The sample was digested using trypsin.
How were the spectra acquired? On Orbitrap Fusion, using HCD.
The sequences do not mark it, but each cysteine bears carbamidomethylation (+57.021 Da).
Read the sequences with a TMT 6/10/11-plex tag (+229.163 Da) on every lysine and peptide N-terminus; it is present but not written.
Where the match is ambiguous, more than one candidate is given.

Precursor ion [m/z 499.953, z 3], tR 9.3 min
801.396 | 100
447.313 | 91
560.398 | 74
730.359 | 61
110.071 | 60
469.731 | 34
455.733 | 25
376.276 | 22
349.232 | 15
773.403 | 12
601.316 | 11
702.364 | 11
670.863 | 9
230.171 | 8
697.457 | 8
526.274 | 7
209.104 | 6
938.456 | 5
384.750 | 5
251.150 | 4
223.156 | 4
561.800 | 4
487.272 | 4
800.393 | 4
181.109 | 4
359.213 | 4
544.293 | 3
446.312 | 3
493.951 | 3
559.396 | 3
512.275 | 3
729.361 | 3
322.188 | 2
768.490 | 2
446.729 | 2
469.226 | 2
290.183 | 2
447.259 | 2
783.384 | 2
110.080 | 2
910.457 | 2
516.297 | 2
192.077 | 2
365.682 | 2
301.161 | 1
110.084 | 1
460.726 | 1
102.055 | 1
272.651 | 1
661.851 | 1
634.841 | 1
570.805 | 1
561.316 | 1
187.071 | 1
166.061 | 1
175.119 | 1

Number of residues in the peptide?
Its length is 10 residues.

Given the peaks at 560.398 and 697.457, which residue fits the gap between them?
A gap of 137.059 fits histidine (H), residue mass 137.059.

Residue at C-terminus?
Lysine (K)

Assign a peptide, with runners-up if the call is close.
EQGGEAHLAK
Confidence in the match: very high, 99%

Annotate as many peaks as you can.
immonium E (102.055), immonium H (110.071), int. AH-CO (181.109), int. GE (187.071), int. AH (209.104), int. HL-CO (223.156), whole tag (230.171), int. HL (251.150), int. AHL (322.188), y4^2+ (349.232), b1 (359.213), y1 (376.276), y5^2+ (384.750), y2 (447.313), b7-H2O^2+ (460.726), b7^2+ (469.731), b2 (487.272), parent-H2O^3+ (493.951), a3 (516.297), b8^2+ (526.274), b3 (544.293), y3 (560.398), y9-H2O^2+ (561.316), b4 (601.316), y4 (697.457), a5 (702.364), b5 (730.359), y5 (768.490), a6 (773.403), b6-H2O (783.384), b6 (801.396), a7 (910.457), b7 (938.456)

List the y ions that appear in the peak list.
y1, y2, y3, y4 and y5.

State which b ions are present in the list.
b1, b2, b3, b4, b5, b6, b7 and b8.